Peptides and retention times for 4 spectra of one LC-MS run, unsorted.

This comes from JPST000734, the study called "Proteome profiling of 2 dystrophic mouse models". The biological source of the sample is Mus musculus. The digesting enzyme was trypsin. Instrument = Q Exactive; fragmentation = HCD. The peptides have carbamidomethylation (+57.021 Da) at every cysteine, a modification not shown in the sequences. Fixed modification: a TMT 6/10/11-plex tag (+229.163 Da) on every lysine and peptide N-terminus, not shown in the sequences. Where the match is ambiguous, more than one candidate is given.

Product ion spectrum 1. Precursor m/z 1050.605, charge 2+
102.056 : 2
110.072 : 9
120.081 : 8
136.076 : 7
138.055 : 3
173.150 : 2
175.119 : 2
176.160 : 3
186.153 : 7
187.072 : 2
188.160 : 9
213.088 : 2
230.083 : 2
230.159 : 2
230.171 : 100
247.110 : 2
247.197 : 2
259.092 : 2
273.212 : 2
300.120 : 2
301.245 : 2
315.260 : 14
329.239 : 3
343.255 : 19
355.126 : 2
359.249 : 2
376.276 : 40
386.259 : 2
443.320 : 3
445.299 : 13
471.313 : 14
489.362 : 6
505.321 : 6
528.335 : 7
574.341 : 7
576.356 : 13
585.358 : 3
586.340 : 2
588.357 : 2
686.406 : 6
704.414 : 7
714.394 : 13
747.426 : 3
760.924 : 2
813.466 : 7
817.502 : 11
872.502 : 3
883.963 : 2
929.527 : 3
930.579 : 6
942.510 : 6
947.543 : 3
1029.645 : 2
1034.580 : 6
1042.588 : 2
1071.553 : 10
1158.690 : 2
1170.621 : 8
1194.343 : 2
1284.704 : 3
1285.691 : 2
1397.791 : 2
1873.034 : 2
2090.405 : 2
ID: LQGGEVEEVILQAEK - 0.99
Explained peaks: 230.171 is cleaved tag | 376.276 is y1 | 343.255 is b1 | 471.313 is b2 | 315.260 is a1 | 576.356 is y3 | 714.394 is b5 | 817.502 is y5 | 1071.553 is b8 | 1170.621 is b9 | 528.335 is b3 | 704.414 is y4 | 813.466 is b6 | 942.510 is b7 | 930.579 is y6 | 505.321 is y2 | 686.406 is y4-H2O | 585.358 is b4 | 443.320 is a2 | 1029.645 is y7 | 259.092 is internal EE | 1158.690 is y8 | 187.072 is internal GE | 359.249 is y1-NH3 | 102.056 is immonium E
Eluted at 54.7 min

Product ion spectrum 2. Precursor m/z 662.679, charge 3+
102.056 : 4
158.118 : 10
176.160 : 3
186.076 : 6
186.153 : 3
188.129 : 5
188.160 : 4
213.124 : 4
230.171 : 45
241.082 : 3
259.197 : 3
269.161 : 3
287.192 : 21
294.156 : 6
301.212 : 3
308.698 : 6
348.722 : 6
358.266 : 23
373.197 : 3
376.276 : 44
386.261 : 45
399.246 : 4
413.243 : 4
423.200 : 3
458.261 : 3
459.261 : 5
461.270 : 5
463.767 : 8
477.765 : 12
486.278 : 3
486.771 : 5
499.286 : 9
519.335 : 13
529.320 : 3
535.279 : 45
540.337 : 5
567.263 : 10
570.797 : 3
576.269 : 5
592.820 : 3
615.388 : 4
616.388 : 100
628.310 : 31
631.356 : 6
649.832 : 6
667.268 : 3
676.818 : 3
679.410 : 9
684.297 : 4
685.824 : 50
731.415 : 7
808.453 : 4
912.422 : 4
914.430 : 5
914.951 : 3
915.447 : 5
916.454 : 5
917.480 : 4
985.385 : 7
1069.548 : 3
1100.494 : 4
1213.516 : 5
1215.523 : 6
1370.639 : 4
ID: GVPGREEDADDPE[Methyl]K - 0.90
Explained peaks: 616.388 is y3 | 685.824 is b11^2 | 230.171 is cleaved tag | 535.279 is b8^2 | 386.261 is b2 | 376.276 is y1 | 628.310 is b10^2 | 358.266 is a2 | 287.192 is b1 | 519.335 is y2 | 477.765 is b7^2 | 679.410 is b5-NH3 | 731.415 is y4 | 308.698 is y3^2 | 348.722 is b5^2 | 540.337 is b4 | 808.453 is b6-NH3 | 917.480 is y6 | 102.056 is immonium E | 413.243 is b6^2 | 684.297 is internal PGREED | 1370.639 is b11 | 570.797 is b9^2 | 1069.548 is b8 | 259.197 is a1 | 676.818 is b11-H2O^2
Eluted at 26.0 min

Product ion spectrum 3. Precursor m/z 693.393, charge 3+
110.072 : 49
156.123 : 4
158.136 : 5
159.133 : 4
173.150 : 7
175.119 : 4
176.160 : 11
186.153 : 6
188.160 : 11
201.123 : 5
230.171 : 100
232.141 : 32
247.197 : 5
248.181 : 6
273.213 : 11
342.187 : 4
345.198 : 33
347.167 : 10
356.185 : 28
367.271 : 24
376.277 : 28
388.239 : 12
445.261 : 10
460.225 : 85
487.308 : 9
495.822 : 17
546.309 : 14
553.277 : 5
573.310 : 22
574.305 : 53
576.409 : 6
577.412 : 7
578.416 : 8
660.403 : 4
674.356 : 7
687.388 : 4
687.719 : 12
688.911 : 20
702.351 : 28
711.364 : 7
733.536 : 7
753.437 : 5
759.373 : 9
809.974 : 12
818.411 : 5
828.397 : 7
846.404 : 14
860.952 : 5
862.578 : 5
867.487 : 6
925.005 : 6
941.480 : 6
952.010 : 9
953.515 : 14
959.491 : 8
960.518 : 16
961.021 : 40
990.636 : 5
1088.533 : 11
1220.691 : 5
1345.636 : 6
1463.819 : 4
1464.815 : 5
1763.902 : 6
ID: DDLEGSLEQEKK - 0.99
Explained peaks: 230.171 is cleaved tag | 460.225 is b2 | 345.198 is b1 | 702.351 is b4 | 376.277 is y1 | 367.271 is y2^2 | 573.310 is b3 | 688.911 is y8^2 | 495.822 is y4^2 | 846.404 is b6 | 687.719 is p-NH3^3 | 809.974 is y10^2 | 1088.533 is b8 | 759.373 is b5 | 487.308 is y4-NH3^2 | 959.491 is b7 | 828.397 is b6-H2O | 733.536 is y2 | 674.356 is a4 | 867.487 is y11^2 | 1345.636 is b10 | 941.480 is b7-H2O | 818.411 is a6 | 862.578 is y3 | 201.123 is internal SL | 990.636 is y4 | 753.437 is y9^2 | 660.403 is y7^2 | 687.388 is p-H2O^3
Eluted at 36.0 min

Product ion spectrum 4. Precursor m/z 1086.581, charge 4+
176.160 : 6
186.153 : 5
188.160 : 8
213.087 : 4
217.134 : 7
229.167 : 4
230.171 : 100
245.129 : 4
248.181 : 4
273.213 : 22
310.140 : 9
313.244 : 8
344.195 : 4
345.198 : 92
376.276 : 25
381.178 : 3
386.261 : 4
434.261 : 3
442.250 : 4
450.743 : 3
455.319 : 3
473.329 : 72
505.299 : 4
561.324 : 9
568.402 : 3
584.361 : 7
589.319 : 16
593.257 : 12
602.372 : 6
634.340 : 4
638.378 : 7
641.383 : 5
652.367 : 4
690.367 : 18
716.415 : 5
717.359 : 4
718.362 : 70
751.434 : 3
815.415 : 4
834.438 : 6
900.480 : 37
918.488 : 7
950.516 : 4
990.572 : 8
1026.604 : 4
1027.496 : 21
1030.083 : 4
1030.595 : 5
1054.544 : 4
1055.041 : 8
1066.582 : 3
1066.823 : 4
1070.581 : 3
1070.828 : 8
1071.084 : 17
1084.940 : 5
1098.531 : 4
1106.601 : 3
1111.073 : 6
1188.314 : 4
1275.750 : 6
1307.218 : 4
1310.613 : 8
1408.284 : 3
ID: DPFEPPDAPDKPIVEDVTSNSM[Oxidation]LVKW[Oxidation]NEPK - 0.90
Explained peaks: 230.171 is cleaved tag | 345.198 is b1 | 473.329 is y2 | 718.362 is b4 | 900.480 is y5-H2O | 376.276 is y1 | 1027.496 is b7 | 690.367 is a4 | 1071.084 is p-CH4SO^4 M+2 | 589.319 is b3 | 593.257 is internal PPDAPD | 561.324 is a3 | 310.140 is internal PPD | 1070.828 is p-CH4SO^4 M+1 | 1310.613 is b10 | 584.361 is y3-H2O | 638.378 is y6^2 | 918.488 is y5 | 217.134 is internal PF-CO | 834.438 is b11^2 | 1111.073 is b16^2 | 602.372 is y3 | 1275.750 is y6 | 716.415 is y4 | 641.383 is internal APDK | 245.129 is internal PF | 815.415 is b5 | 213.087 is internal PD | 1098.531 is b8 | 442.250 is b2 | 568.402 is internal KPI | 381.178 is internal PPDA | 450.743 is y5-H2O^2 | 1070.581 is p-CH4SO^4 | 455.319 is y2-H2O
Eluted at 50.6 min